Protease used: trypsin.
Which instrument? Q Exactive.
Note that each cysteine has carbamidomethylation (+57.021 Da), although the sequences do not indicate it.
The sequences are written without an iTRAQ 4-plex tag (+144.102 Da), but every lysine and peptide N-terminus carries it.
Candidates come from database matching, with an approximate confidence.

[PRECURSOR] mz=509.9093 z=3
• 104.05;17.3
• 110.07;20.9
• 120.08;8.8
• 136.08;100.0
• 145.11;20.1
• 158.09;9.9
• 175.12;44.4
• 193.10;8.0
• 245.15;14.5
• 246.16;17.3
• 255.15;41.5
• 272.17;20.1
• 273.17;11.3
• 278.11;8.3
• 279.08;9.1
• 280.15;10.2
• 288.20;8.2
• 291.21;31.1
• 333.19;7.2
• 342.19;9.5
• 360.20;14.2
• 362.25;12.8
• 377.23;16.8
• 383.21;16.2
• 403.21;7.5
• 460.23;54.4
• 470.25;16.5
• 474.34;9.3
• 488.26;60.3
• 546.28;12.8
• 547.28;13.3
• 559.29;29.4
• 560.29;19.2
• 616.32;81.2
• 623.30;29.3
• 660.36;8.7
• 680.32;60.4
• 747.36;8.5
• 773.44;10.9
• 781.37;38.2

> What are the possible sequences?
GASQAGMTGYGMPR
Confidence: 99%

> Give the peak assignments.
136.08 = Imm-Y, 616.32 = b6, 680.32 = y6, 488.26 = b4, 460.23 = y4, 175.12 = y1, 255.15 = y2-NH3, 781.37 = y7, 559.29 = b5, 623.30 = y5, 145.11 = cleaved tag, 272.17 = y2, 104.05 = Imm-M, 470.25 = b4-H2O, 360.20 = b3, 273.17 = b2, 158.09 = y1-NH3, 342.19 = b3-H2O, 747.36 = b7, 278.11 = GYG internal, 403.21 = y3

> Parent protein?
Transgelin-2 (Tagln2, Q9WVA4), residues 183 to 196; number of other genes with the same peptide: 1.

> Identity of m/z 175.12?
The m/z 175.12 peak is y1, meaning the last residue (R), charge 1+.